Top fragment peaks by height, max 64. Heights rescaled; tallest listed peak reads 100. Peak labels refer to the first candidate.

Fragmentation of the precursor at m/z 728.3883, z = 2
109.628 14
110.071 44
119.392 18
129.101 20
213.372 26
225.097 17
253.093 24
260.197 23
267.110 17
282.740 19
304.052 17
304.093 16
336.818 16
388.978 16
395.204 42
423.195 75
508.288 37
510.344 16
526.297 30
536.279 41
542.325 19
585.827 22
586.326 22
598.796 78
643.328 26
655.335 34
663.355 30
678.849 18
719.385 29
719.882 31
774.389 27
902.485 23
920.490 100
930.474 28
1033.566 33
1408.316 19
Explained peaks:
110.071 immonium H
129.101 y1-H2O
225.097 internal-DH-CO
253.093 internal-DH
260.197 y2
395.204 a4
423.195 b4
508.288 y4-H2O
526.297 y4
536.279 b5
585.827 y10++
586.326 y10++ isotope
598.796 b11++
643.328 y11++
655.335 b12++
663.355 y5
678.849 y12++
719.385 p-H2O++
719.882 p-NH3++
902.485 y8-H2O
920.490 y8
930.474 b9
1033.566 y9
Candidate peptides:
1. VADHIGTVHHEIK | 99%
Modifications: none | Chemical formula: C64H102N20O19 | Mass error: -0.7 ppm | Share of listed intensity explained: 78% | Bond coverage: 9 of 12 | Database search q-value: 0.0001 | Precursor neutral mass: 1454.762 Da | Stretches of unproven order: G6-V8, H10-E11

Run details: Source species: Maribacter sp. MAR_2009_72. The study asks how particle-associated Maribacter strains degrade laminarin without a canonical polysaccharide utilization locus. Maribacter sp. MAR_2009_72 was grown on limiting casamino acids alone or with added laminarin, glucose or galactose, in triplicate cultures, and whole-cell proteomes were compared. Sample details: strain: MAR_2009_72 (DSM 29384); material: cells; medium: HaHa_100V with 0.3 g/L casamino acids; treatment: galactose; dose: 2 g/L; time: harvest at OD600 0.25. Proteins were cut into peptides with trypsin. Which instrument and fragmentation? Q Exactive HF and HCD.